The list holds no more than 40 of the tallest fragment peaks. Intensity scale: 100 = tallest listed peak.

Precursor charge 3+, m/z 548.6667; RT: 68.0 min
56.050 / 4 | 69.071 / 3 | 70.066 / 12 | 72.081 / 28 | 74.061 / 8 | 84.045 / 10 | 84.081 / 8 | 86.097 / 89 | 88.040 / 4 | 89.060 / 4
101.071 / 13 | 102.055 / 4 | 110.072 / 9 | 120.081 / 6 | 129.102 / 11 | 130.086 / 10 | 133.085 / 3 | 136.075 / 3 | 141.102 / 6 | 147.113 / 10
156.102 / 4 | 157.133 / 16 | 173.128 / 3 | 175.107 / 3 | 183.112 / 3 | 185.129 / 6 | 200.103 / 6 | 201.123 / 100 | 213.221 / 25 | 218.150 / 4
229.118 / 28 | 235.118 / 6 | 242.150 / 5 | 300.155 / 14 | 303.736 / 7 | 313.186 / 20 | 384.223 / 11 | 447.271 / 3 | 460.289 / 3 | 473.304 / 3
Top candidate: DIALQALPHLVIAAAK (90%)
Modifications: none; Calculated monoisotopic mass: 1642.9770 Da; Precursor error: +0.8 ppm; Backbone bonds with an ion: 6 of 15; Measured neutral mass: 1642.978 Da; Residues whose order the peaks leave open: D1-I2, L4-L7, P8-V11, I12-A14
Marked peaks:
immonium P 70.066
immonium V 72.081
y1++ 74.061
immonium Q-NH3 84.045
immonium K-NH3 84.081
immonium L/I 86.097
a1 88.040
immonium Q 101.071
immonium H 110.072
y1-H2O 129.102
y1-NH3 130.086
y1 147.113
IA-CO internal 157.133
IA internal 185.129
QA internal 200.103
a2 201.123
y2 218.150
b2 229.118
PH internal 235.118
LQ internal 242.150
b3 300.155
ALQ internal 313.186
ALQA internal 384.223
PHLV internal 447.271
y9++ 460.289
y5 473.304

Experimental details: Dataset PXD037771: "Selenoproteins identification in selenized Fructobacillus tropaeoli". The specimen is from Fructobacillus tropaeoli. Peptides were generated by digestion with trypsin. Precursors were fragmented using HCD; instrument: Q Exactive HF.